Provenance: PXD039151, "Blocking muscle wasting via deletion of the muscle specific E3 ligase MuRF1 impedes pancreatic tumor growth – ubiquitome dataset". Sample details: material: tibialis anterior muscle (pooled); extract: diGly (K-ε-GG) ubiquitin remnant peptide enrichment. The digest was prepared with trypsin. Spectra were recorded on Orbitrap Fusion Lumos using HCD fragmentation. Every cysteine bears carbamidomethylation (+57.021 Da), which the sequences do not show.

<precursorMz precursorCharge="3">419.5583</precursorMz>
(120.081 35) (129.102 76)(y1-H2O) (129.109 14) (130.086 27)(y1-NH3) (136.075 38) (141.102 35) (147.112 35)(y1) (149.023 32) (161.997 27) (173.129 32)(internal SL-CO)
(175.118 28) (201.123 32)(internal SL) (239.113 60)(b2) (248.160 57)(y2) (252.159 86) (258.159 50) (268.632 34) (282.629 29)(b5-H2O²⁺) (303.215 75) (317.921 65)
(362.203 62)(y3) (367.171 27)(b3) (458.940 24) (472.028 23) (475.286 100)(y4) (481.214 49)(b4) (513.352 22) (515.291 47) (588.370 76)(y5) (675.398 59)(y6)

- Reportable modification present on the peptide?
  The answer is no.

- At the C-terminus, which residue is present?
  The residue is lysine (K).

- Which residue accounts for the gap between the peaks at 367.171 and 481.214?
  Gap 114.043: asparagine (N), residue mass 114.043.

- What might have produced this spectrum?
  {"HTQNTSLINTK": 0.99}

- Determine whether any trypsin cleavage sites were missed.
  Missed sites: 0.